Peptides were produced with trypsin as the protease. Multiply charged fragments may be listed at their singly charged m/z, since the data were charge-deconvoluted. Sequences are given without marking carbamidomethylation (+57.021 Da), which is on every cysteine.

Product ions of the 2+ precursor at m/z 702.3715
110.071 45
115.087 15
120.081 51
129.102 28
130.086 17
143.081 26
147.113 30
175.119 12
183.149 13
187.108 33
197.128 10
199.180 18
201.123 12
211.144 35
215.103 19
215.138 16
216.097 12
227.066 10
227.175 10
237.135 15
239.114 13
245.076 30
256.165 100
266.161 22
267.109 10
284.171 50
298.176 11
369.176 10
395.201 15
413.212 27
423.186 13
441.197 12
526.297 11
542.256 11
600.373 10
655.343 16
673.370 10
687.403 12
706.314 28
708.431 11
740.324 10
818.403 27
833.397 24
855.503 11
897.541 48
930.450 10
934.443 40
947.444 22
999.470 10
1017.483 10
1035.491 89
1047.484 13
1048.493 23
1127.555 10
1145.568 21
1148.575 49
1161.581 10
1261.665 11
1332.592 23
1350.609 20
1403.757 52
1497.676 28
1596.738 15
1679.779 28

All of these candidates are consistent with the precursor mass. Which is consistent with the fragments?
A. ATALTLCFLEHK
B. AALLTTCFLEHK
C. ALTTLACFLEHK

Choice B, AALLTTCFLEHK. The number of matched b and y ions is 6 for A, 12 for B and 6 for C.

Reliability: 99%
Assigned peaks:
  110.071 imm. H
  115.087 a2
  120.081 imm. F
  129.102 y1-H2O
  130.086 y1-NH3
  143.081 b2
  147.113 y1
  197.128 int. LT-H2O
  199.180 int. LL-CO
  215.138 int. LT
  227.175 int. LL
  239.114 int. EH-CO
  256.165 b3
  266.161 y2-H2O
  267.109 int. EH
  284.171 y2
  395.201 y3-H2O
  413.212 y3
  526.297 y4
  673.370 y5
  833.397 y6
  934.443 y7
  1017.483 y8-H2O
  1035.491 y8
  1148.575 y9
  1261.665 y10